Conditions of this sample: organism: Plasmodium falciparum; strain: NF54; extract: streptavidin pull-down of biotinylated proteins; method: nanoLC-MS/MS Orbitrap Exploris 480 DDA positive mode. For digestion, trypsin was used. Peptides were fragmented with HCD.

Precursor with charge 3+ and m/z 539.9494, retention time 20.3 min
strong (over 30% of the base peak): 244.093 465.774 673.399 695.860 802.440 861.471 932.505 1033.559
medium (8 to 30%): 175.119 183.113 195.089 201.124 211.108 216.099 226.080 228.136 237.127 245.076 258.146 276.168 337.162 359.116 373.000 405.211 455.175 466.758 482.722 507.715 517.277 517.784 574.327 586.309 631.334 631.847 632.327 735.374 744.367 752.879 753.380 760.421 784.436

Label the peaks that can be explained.
632.327 y5
760.421 y6
861.471 y7
932.505 y8
466.758 y8(2+)
1033.559 y9
517.277 y9(2+)
631.334 y11(2+)
695.860 y12(2+)
752.879 y13(2+)
228.136 b2
258.146 y2-18
744.367 y13-17(2+)
211.108 b2-17
455.175 b4-17
753.380 y13(2+) M+1

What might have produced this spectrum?
LNEDLTATKENIEK, 99%